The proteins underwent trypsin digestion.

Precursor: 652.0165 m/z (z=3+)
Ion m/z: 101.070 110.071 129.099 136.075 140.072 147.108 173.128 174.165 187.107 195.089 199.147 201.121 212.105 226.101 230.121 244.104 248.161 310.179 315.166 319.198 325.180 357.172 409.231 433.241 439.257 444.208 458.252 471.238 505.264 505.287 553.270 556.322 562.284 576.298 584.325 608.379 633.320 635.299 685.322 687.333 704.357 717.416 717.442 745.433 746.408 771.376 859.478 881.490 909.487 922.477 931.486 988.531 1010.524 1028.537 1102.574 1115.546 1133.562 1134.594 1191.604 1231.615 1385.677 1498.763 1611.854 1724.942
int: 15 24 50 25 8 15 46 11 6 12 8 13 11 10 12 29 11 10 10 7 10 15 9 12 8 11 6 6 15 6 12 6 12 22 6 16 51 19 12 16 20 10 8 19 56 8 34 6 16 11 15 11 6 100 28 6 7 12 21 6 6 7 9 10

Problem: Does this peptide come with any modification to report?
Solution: Nope.

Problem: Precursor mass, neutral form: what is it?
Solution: It comes to 1953.028 Da, via (m/z − 1.00728) × 3.

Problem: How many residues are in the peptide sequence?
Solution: It contains 19 residues.

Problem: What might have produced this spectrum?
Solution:
#1 QTILIGHYPAGVQAGEATK (confident, 99%)

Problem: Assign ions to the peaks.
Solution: 1028.537 y11+; 136.075 immonium Y; 110.071 immonium H; 576.298 y6+; 1191.604 y12+; 704.357 y7+; 745.433 b7-H2O+; 909.487 b8-NH3+; 687.333 y7-NH3+; 608.379 b6-H2O+; 101.070 a1+; 931.486 y10+; 505.264 y5+; 1134.594 b11-NH3+; 195.089 int(GH); 248.161 y2+; 212.105 b2-H2O+; 1724.942 y17+; 1611.854 y16+; 439.257 b4-NH3+; 319.198 y3+; 1498.763 y15+; 471.238 int(IGHY); 1385.677 y14+; 1010.524 y11-H2O+
Further peaks fit a co-eluting peptide: SINELIAEGQTK (2+), giving 315.166 b3+; 433.241 y4+; 444.208 b4+; 562.284 y5+; 633.320 y6+; 746.408 y7+; 988.531 y9+; 1102.574 y10+